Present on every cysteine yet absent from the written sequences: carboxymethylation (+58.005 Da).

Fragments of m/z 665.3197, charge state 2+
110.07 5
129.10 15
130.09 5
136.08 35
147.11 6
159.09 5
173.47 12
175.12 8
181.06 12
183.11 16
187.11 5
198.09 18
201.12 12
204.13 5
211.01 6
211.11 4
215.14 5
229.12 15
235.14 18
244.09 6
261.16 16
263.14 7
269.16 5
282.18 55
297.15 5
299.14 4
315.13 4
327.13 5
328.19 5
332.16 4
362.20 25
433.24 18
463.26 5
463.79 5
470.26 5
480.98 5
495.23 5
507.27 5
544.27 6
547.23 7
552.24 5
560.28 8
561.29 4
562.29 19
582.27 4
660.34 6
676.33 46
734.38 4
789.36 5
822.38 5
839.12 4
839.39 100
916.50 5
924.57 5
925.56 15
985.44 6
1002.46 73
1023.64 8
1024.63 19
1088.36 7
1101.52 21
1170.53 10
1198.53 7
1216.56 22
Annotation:
147.11  y(1) +K
204.13  y(2) +G
261.16  y(3) +G
362.20  y(4) +T
433.24  y(5) +A
562.29  y(6) +E
676.33  y(7) +N
839.39  y(8) +Y
1002.46  y(9) +Y
1101.52  y(10) +V
1216.56  y(11) +S(fo)
229.12  b(2) +IS(fo)
328.19  b(3) +V
129.10  y(1)-H2O
130.09  y(1)-NH3
187.11  y(2)-NH3
544.27  y(6)-H2O
985.44  y(9)-NH3
1198.53  y(11)-H2O
211.11  b(2)-H2O
201.12  a(2)
235.14  internal VY-CO
244.09  internal NE
263.14  internal VY
299.14  internal YY-CO
315.13  internal NEA
327.13  internal YY
136.08  imm(Y)
Best candidate: IS(fo)VYYNEATGGK (prob. 65%) or (fo)-ISVYYNEATGGK (prob. 25%)
Protein's organism: Homo sapiens | Measured neutral mass: 1328.625 Da

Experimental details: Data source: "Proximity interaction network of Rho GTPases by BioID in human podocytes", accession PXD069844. Sample organism: Homo sapiens. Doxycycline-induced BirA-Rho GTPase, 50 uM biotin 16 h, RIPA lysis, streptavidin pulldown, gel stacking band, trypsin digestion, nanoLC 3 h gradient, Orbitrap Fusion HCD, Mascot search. Sample details: material: immortalized podocytes, streptavidin pulldown; treatment: BioID bait Rac1; genotype: nucleotide-free mutant. Proteins were proteolysed with trypsin. The experiment used Orbitrap Fusion as its mass spectrometer.